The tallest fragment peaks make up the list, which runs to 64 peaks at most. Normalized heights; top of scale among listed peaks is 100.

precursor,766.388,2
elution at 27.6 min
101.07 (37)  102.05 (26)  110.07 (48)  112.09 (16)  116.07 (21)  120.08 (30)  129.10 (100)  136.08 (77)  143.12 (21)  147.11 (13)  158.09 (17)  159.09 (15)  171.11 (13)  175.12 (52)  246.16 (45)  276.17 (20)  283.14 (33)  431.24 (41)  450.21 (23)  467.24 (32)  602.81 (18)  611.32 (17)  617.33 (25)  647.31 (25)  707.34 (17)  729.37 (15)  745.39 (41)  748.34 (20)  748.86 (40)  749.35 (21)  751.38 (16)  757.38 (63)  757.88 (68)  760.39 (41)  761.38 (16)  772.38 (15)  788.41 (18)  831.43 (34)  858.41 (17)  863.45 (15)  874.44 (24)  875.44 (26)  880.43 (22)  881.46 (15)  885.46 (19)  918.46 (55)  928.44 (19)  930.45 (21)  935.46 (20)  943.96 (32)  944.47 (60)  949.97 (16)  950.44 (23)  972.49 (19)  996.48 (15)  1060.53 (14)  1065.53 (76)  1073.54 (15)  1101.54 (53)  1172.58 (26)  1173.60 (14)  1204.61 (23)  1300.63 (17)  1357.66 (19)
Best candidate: YFRFSALSEAQGR [0.99]
Mods: none
Share of listed intensity explained: 53%
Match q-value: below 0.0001
Organism: Akkermansia muciniphila
Precursor neutral mass: 1530.761 Da
Annotated peaks:
Y immonium	136.08
y10	1065.53
p-NH3++	757.88
p-H2O++	757.38
y9	918.46
b9	1101.54
y1	175.12
y7	760.39
y4	431.24
Q immonium	101.07
y8	831.43
a2	283.14
b3	467.24
F immonium	120.08
b10	1172.58
E immonium	102.05
y6	647.31
y11-NH3	1204.61
b3-NH3	450.21
b8	972.49
b12	1357.66
b7	885.46
y11-NH3++	602.81
y11++	611.32
y1-NH3	158.09
b11	1300.63
R-NH3 immonium	112.09
a9	1073.54
b6	772.38

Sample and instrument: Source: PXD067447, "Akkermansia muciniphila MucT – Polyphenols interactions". The sample was obtained from Akkermansia muciniphila ATCC BAA-835. The sample: strain: MucT (ATCC BAA-835); material: cells; medium: basal medium; treatment: vehicle control; time: 12 h. The peptides result from digestion with trypsin. Fragmentation was carried out by HCD, with Orbitrap Exploris 480 as the instrument.